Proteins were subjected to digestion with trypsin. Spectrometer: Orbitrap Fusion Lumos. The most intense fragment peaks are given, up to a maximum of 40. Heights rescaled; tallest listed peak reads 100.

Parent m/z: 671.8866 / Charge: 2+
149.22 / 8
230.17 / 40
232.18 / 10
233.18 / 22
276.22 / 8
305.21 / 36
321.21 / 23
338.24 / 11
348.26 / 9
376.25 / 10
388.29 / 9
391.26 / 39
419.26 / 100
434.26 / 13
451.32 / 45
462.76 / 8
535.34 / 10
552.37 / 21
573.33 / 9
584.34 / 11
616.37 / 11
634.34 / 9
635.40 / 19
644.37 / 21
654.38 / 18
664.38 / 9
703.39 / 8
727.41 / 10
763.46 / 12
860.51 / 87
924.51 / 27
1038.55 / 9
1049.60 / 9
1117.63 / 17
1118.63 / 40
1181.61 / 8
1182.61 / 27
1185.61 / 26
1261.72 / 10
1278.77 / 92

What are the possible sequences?
[TMTpro]-NPGAM[Oxidation]TK[TMTpro], 99%

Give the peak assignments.
305.21 (cleaved tag); 391.26 (a1); 419.26 (b1); 451.32 (y1); 462.76 (y6^2+); 535.34 (y2-NH3); 552.37 (y2); 573.33 (b3); 616.37 (a4); 635.40 (y3-CH4SO); 644.37 (b4); 727.41 (b5-CH4SO); 763.46 (y5-CH4SO); 860.51 (y6-CH4SO); 924.51 (y6)

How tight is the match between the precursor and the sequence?
+1.1 ppm, based on a calculated m/z of 671.8859.

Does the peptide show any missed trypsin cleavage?
No, none.